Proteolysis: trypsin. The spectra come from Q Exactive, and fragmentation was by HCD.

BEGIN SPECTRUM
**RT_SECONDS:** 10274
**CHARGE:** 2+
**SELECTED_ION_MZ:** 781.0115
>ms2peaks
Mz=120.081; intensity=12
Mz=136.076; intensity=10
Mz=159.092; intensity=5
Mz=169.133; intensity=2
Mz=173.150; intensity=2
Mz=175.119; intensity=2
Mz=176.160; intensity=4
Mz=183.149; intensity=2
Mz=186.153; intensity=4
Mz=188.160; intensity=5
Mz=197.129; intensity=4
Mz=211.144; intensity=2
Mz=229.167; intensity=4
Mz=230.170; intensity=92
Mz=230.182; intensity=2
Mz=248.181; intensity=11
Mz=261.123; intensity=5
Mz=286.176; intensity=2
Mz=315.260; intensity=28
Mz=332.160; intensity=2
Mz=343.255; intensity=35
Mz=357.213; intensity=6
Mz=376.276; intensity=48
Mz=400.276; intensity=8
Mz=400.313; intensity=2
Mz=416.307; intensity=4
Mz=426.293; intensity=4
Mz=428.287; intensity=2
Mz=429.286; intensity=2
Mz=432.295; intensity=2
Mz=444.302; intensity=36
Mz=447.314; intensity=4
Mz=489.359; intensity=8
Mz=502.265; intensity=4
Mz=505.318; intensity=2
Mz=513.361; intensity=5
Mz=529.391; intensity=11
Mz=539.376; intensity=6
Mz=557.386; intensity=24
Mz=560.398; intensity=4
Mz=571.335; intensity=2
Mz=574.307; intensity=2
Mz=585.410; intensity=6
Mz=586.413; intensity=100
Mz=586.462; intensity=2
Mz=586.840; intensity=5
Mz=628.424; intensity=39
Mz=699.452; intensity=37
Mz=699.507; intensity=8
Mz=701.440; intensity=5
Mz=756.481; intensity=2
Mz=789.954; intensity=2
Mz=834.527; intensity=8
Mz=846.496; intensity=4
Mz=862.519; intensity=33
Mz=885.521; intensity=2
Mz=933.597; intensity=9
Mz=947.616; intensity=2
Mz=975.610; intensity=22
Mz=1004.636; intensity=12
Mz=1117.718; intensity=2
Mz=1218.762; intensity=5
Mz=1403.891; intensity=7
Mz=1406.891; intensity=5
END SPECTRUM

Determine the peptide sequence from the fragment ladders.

The precursor m/z of 781.0115 at charge 2+ translates to a neutral mass of 1560.008 Da.

Beginning at water plus a proton (19.018), read the y ions from the C-terminus:
y1 376.276: +357.258 = K(+229.16)
y2 489.359: +113.083 = L/I
y3 586.413: +97.054 = P
y(n) 933.597: +347.184 = residues left unassigned
y(n) 1004.636: +71.039 = A
y(n) 1117.718: +113.082 = L/I
y(n) 1218.762: +101.044 = T
Gap from the last y ion to MH+: 342.25 = L/I with the terminal +229.16

For the b series, read from the N-terminus and start from a proton (1.007):
b1 343.255: +342.248 = L/I with the terminal +229.16
b2 444.302: +101.047 = T
b3 557.386: +113.084 = L/I
b4 628.424: +71.038 = A
b6 862.519: +234.095 = a gap that fits A + Y, or F + S, or H + P (order open)
b7 975.610: +113.091 = L/I
How far from the last b ion to MH+ minus water? 567.40 = residues left unassigned

These steps get as far as [TMT6plex]-LTLA[234.095 Da]LPLK[TMT6plex], leaving the gaps open. Mass does not tell L from I, so L stands for either.

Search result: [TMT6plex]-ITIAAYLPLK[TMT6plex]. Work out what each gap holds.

AY weighs 234.100, for the gap of 234.095.
Whole peptide: calculated 1560.006 Da, measured 1560.008.

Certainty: 99%
Interpreted peaks: 586.413 (y(3)), 230.170 (intact tag), 376.276 (y(1)), 628.424 (b(4)), 444.302 (b(2)), 343.255 (b(1)), 862.519 (b(6)), 315.260 (a(1)), 557.386 (b(3)), 975.610 (b(7)), 1004.636 (y(7)), 529.391 (a(3)), 136.076 (Y immonium), 933.597 (y(6)), 834.527 (a(6)), 489.359 (y(2)), 539.376 (b(3)-H2O), 357.213 (TIAA internal), 1218.762 (y(9)), 426.293 (b(2)-H2O), 416.307 (a(2)), 286.176 (TIA internal), 183.149 (LP-CO internal), 947.616 (a(7)), 211.144 (LP internal), 1117.718 (y(8))